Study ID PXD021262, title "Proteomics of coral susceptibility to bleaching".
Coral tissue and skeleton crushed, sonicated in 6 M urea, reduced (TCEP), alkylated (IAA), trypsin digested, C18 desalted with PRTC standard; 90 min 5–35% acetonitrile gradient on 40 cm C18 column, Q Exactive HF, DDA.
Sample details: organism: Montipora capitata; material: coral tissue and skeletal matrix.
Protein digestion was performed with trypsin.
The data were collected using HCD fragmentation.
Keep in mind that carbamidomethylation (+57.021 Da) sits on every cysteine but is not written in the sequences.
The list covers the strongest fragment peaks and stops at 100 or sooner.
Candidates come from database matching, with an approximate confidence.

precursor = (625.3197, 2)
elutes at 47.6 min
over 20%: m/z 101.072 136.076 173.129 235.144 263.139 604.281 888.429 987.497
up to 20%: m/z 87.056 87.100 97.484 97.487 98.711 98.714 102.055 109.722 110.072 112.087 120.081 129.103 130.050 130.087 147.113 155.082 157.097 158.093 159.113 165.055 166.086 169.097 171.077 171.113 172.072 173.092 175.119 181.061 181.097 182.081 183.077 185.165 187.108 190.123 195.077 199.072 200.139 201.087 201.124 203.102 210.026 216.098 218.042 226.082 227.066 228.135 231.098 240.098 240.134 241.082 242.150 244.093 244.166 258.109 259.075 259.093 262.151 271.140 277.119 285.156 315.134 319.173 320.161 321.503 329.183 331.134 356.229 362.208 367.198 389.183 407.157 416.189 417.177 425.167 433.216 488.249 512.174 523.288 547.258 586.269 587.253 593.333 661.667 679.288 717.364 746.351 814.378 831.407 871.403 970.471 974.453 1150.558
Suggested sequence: VYVGNLGNNGSR, 0.99
Modifications: none | Monoisotopic mass: 1248.6211 Da | Bond coverage: 11 of 11 | Neutral mass: 1248.625 Da
Assignments: 87.06 [imm(N)] | 112.09 [imm(R-NH3)] | 129.10 [internal VG-CO] | 136.08 [imm(Y)] | 157.10 [internal VG] | 158.09 [y1-NH3] | 171.11 [internal LG] | 172.07 [internal GN] | 175.12 [y1] | 200.14 [internal NL-CO] | 228.14 [internal NL] | 235.14 [a2] | 262.15 [y2] | 263.14 [b2] | 271.14 [internal VGN] | 285.16 [internal GNL] | 319.17 [y3] | 320.16 [internal YVG] | 362.21 [b3] | 416.19 [y4-NH3] | 433.22 [y4] | 547.26 [y5] | 586.27 [y6-H2O] | 587.25 [y6-NH3] | 604.28 [y6] | 717.36 [y7] | 814.38 [y8-NH3] | 831.41 [y8] | 871.40 [y9-NH3] | 888.43 [y9] | 970.47 [b10-H2O] | 987.50 [y10] | 1150.56 [y11]